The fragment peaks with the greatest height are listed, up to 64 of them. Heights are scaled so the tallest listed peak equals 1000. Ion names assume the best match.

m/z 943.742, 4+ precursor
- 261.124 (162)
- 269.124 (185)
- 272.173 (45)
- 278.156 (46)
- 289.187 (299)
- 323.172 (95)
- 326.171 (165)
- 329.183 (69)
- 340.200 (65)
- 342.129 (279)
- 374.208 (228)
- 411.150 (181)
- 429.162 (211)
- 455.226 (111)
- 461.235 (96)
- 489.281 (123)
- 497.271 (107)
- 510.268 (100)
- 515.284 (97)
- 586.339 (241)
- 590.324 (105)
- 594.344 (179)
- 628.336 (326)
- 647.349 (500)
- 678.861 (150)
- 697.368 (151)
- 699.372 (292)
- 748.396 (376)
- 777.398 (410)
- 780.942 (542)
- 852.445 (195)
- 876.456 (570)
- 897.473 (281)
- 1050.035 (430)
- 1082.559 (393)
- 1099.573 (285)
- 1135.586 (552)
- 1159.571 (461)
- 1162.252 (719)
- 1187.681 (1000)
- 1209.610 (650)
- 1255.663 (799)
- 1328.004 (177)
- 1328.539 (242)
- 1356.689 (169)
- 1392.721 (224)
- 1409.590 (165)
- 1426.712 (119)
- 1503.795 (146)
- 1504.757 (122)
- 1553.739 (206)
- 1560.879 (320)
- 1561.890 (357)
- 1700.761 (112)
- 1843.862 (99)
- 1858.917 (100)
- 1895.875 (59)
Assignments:
* 289.187 = y_3
* 461.235 = y_5
* 515.284 = y_10^2+
* 1255.663 = y_12
* 628.336 = y_12^2+
* 678.861 = y_13^2+
* 1503.795 = y_14
* 897.473 = y_25^3+
* 1082.559 = b_10
* 876.456 = b_16^2+
* 1050.035 = b_19^2+
* 1099.573 = b_20^2+
Assignment: NGRVEIIANDQGNRITPSYVAFTPEGERLIGDAAK, probable, 90%
Modifications: none; Chemical formula: C163H263N49O54; Calculated mass: 3770.9340 Da; Share of listed intensity explained: 26%; Bonds covered: 10 of 34; Organism: Mus musculus; Neutral mass: 3770.939 Da

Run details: organism=Mus musculus. Sample conditions: material: nuclear extract; extract: GFP-trap immunoprecipitate. The peptides result from digestion with trypsin. Fragmentation was carried out by HCD, with Q Exactive HF-X as the instrument.